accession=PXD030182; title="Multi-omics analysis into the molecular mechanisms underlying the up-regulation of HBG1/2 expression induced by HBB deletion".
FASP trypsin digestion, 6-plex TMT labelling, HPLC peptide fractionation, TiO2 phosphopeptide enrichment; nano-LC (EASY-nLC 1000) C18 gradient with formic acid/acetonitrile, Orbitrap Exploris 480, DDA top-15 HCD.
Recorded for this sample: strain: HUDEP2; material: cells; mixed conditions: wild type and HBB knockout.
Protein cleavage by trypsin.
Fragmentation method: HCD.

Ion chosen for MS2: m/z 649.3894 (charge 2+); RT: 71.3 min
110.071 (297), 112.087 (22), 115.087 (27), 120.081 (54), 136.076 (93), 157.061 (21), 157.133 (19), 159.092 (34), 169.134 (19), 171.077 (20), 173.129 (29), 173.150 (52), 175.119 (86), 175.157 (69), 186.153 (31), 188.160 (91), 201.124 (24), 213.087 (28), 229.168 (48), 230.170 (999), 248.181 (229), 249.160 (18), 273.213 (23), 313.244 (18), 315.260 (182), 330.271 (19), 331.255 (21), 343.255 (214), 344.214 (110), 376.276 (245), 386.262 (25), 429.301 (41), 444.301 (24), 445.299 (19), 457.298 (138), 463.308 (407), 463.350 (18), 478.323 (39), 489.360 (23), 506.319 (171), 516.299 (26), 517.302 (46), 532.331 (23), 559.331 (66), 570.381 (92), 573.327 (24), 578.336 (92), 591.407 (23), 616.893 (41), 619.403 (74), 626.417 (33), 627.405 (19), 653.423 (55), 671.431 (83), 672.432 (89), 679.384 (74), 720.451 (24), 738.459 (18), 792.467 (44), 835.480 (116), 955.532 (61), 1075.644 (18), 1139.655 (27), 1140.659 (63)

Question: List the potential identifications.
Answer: (+229.16)-LYLTN(+0.98)SK(+229.16) 90%

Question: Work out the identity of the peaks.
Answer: 376.276 = y1; 463.308 = y2; 578.336 = y3; 679.384 = y4; 792.467 = y5; 955.532 = y6; 343.255 = b1; 506.319 = b2; 619.403 = b3; 720.451 = b4; 835.480 = b5; 445.299 = y2-H2O; 315.260 = a1; 478.323 = a2; 591.407 = a3; 136.076 = imm. Y; 230.170 = intact tag

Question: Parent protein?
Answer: AP-3 complex subunit beta-1 (AP3B1, O00203), residues 543 to 549; number of other genes with the same peptide: 1.